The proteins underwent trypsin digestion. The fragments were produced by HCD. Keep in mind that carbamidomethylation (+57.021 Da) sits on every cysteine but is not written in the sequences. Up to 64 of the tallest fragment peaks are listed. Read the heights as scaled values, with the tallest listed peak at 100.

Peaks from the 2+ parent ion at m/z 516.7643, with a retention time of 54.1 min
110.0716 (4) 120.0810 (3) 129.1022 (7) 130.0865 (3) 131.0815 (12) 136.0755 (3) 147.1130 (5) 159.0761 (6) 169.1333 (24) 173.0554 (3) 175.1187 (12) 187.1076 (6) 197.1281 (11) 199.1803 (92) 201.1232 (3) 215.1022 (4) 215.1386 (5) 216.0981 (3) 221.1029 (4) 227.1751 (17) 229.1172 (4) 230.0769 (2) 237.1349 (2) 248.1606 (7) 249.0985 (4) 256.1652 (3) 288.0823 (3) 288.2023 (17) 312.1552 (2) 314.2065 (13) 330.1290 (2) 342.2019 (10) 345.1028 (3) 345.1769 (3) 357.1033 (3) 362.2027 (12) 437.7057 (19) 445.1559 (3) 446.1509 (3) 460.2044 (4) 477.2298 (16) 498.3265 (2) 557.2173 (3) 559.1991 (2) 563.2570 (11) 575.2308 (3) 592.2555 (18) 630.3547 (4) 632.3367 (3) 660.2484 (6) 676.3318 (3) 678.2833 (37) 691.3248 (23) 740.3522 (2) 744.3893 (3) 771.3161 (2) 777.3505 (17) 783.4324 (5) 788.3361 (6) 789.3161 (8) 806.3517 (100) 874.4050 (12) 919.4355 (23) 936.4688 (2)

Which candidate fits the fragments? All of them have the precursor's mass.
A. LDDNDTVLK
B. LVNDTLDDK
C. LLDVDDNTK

The peptide is LLDVDDNTK (C). Matched b and y ions: 3 for A, 2 for B and 10 for C.

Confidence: 99%
Ions assigned: 806.3517 y7, 199.1803 a2, 919.4355 y8, 691.3248 y6, 592.2555 y5, 227.1751 b2, 477.2298 y4, 314.2065 a3, 362.2027 y3, 342.2019 b3, 248.1606 y2, 129.1022 y1-H2O, 187.1076 internal DV-CO, 788.3361 y7-H2O, 147.1130 y1, 215.1022 internal DV, 229.1172 internal LD, 460.2044 y4-NH3, 345.1028 internal DDN, 345.1769 y3-NH3, 130.0865 y1-NH3, 575.2308 y5-NH3, 216.0981 internal NT, 445.1559 internal DVDD, 201.1232 internal LD-CO, 446.1509 internal DDNT, 230.0769 internal DN, 330.1290 internal DVD